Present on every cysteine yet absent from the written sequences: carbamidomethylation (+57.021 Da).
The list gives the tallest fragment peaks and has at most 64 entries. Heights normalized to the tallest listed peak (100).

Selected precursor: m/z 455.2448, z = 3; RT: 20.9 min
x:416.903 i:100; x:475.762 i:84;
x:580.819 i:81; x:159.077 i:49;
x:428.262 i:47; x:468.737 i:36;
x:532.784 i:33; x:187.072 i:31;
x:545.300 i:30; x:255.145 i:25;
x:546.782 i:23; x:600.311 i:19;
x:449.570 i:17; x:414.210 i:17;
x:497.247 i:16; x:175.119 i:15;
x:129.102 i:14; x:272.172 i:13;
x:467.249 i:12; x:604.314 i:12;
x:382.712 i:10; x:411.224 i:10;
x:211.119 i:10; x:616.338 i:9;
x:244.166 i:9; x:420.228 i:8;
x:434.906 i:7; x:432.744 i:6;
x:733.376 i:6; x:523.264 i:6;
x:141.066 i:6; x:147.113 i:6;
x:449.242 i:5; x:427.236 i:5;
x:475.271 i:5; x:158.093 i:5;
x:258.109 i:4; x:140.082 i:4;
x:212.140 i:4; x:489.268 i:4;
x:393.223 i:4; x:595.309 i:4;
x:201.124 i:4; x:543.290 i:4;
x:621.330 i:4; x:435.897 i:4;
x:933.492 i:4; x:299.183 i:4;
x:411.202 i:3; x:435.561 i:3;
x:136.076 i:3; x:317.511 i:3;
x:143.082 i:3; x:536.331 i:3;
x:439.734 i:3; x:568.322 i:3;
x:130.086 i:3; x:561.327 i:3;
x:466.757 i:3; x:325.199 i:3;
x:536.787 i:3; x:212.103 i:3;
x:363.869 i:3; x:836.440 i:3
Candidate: DAARPPRGDGVPR - almost certain, 99%
Modifications: none | Formula: C56H94N22O18 | Share of listed intensity explained: 80% | Cleavages seen: 11 of 12 | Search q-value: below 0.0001 | Protein's organism: Sulfurospirillum multivorans | Precursor neutral mass: 1362.713 Da | Order taken from the database: P6-R7
Peak annotations: internal AA at 143.082, y_1-17 at 158.093, a_2 at 159.077, y_1 at 175.119, b_2 at 187.072, y_2-17 at 255.145, b_3 at 258.109, y_2 at 272.172, internal AAR at 299.183, internal ARP at 325.199, b_7^2+ at 382.712, y_11^3+ at 393.223, b_8^2+ at 411.224, b_4 at 414.210, y_12^3+ at 416.903, y_8^2+ at 427.236, y_4 at 428.262, precursor-18^3+ at 449.242, precursor-17^3+ at 449.570, y_9-18^2+ at 466.757, y_9-17^2+ at 467.249, b_9^2+ at 468.737, y_9^2+ at 475.762, b_10^2+ at 497.247, internal PPRGD at 523.264, y_5 at 543.290, y_10-17^2+ at 545.300, b_11^2+ at 546.782, y_11-17^2+ at 580.819, b_12^2+ at 595.309, y_6 at 600.311, y_12-17^2+ at 616.338, y_8-17 at 836.440, y_9-17 at 933.492

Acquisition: The study's record names Sulfurospirillum multivorans and Sulfurospirillum cavolei NBRC 109482. Recorded for this sample: material: cells; extract: crude extract, short SDS gel cleanup. The proteins underwent trypsin digestion. Acquisition: HCD on Orbitrap Fusion.